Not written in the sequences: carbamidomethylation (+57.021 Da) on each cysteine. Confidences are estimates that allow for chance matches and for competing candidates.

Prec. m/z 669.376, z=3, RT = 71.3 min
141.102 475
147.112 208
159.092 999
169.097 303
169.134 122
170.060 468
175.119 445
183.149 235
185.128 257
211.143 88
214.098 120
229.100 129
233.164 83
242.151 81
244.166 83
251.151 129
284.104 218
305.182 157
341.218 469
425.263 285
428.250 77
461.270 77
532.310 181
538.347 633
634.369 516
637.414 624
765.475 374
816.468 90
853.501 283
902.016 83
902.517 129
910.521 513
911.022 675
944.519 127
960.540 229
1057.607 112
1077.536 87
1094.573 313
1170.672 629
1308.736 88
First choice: WNQIRPVAEFQVLHLR
P(correct): 99%
Bond coverage: 9 of 15; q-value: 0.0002; Observed mass: 2005.106 Da
Peak labels: 175.119 y1, 425.263 y3, 538.347 y4, 637.414 y5, 765.475 y6, 1308.736 y11, 853.501 y14^2, 910.521 y15^2, 1094.573 b9, 902.016 y15-17^2, 284.104 b2-17, 1077.536 b9-17, 242.151 QI internal, 251.151 LH internal, 341.218 QVL internal, 159.092 immonium W, 902.517 y15-17^2 13C, 911.022 y15^2 13C

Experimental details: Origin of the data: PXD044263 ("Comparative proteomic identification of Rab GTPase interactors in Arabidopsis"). The sample derives from Arabidopsis thaliana. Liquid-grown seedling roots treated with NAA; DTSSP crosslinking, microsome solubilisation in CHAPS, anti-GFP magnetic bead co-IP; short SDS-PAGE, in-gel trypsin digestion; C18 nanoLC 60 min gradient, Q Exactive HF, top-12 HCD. Experimental condition: strain: Col-0; material: roots; treatment: naphthyl acetic acid; dose: 5 µM; time: 3 days after treatment (17 days growth); medium: 0.3x Murashige and Skoog, 1% sucrose, liquid; extract: anti-GFP co-immunoprecipitation of crosslinked microsomes. Digestion protease: trypsin.